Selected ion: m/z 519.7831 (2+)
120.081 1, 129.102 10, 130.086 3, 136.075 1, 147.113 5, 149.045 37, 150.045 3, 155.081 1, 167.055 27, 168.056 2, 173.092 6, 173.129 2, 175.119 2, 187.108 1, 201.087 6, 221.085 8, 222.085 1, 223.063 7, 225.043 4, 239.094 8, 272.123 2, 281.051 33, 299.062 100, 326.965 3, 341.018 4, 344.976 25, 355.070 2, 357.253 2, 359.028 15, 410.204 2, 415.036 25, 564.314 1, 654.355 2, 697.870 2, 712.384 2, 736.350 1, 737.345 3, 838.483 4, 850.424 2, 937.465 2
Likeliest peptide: AEALQHIQ[+0.9840]K [unlikely]; or AEALQ[+0.9840]HIQK [unlikely]
Localization is not certain.
Measured neutral mass: 1037.552 Da
Labelled peaks, assuming the first: y1-H2O at 129.102 | y1-NH3 at 130.086 | y1 at 147.113 | a2 at 173.092 | b2 at 201.087 | b3 at 272.123 | y5 at 654.355 | y7 at 838.483

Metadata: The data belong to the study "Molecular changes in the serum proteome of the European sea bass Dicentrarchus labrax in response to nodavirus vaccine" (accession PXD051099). The specimen is from Dicentrarchus labrax. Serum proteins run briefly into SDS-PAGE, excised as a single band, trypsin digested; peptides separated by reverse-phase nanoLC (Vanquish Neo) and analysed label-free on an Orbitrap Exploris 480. Sample conditions: material: blood serum. Cleaved with trypsin. For these measurements the instrument was Orbitrap Exploris 480.